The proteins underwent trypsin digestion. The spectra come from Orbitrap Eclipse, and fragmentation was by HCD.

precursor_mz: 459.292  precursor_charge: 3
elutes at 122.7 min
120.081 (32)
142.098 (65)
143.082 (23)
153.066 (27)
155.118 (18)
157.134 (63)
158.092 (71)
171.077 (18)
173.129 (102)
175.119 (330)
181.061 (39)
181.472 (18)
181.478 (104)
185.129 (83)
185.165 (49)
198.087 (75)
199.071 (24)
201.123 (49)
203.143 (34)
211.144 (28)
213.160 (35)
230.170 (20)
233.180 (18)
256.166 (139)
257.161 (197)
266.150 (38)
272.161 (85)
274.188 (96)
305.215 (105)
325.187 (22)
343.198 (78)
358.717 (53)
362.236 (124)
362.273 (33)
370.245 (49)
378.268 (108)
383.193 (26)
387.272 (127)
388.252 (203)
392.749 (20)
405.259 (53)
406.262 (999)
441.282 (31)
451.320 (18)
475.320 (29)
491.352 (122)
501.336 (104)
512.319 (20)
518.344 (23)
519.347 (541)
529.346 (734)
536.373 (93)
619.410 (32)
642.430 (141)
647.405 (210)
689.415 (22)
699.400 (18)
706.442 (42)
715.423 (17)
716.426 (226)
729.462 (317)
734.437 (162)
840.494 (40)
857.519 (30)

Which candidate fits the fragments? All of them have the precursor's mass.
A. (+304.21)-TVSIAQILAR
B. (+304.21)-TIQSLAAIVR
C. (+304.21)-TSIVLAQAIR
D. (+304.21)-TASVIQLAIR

B, i.e. (+304.21)-TIQSLAAIVR. Number of matched b and y ions: 3 for A, 11 for B, 2 for C and 2 for D.

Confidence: 0.99
Matched peaks: [(143.082, "internal AA"), (157.134, "internal LA-CO"), (158.092, "y1-NH3"), (173.129, "internal SL-CO"), (175.119, "y1"), (185.129, "internal LA"), (185.165, "internal IV-CO"), (201.123, "internal SL"), (213.160, "internal IV"), (256.166, "internal LAA"), (257.161, "y2-NH3"), (272.161, "internal SLA"), (274.188, "y2"), (305.215, "whole tag"), (343.198, "internal SLAA"), (370.245, "y3-NH3"), (378.268, "a1"), (387.272, "y3"), (406.262, "b1"), (441.282, "y4-NH3"), (491.352, "a2"), (501.336, "b2-H2O"), (512.319, "y5-NH3"), (519.347, "b2"), (529.346, "y5"), (619.410, "a3"), (642.430, "y6"), (647.405, "b3"), (706.442, "a4"), (716.426, "b4-H2O"), (729.462, "y7"), (734.437, "b4"), (840.494, "y8-NH3"), (857.519, "y8")]